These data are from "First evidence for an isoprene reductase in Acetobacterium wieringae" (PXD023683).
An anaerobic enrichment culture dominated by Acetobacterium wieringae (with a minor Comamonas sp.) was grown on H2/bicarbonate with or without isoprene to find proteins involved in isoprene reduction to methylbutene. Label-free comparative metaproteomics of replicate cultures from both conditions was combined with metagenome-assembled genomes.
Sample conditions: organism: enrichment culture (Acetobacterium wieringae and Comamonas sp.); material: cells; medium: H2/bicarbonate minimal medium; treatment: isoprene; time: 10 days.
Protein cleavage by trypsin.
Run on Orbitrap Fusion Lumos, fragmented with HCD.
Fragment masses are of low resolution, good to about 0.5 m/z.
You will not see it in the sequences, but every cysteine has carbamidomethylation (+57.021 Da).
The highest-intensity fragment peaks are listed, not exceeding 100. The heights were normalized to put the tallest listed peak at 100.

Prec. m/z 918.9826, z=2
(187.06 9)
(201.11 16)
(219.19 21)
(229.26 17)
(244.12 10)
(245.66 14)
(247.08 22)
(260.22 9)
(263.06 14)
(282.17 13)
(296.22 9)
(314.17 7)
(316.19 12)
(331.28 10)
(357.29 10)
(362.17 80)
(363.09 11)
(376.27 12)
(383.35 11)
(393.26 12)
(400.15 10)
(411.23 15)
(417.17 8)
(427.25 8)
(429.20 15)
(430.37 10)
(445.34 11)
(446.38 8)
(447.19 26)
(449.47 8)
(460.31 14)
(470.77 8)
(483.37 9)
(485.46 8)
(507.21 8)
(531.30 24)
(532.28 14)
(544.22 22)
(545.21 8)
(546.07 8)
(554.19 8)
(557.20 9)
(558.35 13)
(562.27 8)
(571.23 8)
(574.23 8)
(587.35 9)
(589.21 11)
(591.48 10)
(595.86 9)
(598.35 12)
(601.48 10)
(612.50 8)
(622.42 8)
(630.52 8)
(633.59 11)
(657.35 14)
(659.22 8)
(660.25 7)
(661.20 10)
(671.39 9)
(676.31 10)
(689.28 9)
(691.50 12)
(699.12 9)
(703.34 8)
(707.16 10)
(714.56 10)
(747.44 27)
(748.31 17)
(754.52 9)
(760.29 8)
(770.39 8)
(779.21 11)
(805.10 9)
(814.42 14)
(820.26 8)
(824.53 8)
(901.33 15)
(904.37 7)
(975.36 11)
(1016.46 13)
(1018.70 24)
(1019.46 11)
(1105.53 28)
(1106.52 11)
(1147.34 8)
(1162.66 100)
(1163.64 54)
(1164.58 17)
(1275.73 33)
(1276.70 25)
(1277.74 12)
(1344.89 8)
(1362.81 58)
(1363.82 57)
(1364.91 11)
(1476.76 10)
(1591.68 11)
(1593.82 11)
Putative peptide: VFDISIGSTGLSEAEALK
How sure: 0.99
PTMs: none
Chemical formula: C81H133N19O29
Error: -0.6 ppm
Matched intensity: 48%
Bond coverage: 12 of 17
Measured neutral mass: 1835.951 Da
Assigned peaks: 260.22 -> y2; 331.28 -> y3; 460.31 -> y4; 531.30 -> y5; 747.44 -> y7; 1018.70 -> y10; 1105.53 -> y11; 1162.66 -> y12; 1275.73 -> y13; 1362.81 -> y14; 247.08 -> b2; 362.17 -> b3; 562.27 -> b5; 314.17 -> y3-NH3; 229.26 -> b2-H2O; 544.22 -> b5-H2O; 657.35 -> b6-H2O; 714.56 -> b7-H2O; 219.19 -> a2; 363.09 -> b3 iso1; 545.21 -> b5-H2O iso1; 748.31 -> y7 iso1; 1106.52 -> y11 iso1; 1163.64 -> y12 iso1; 1276.70 -> y13 iso1; 1363.82 -> y14 iso1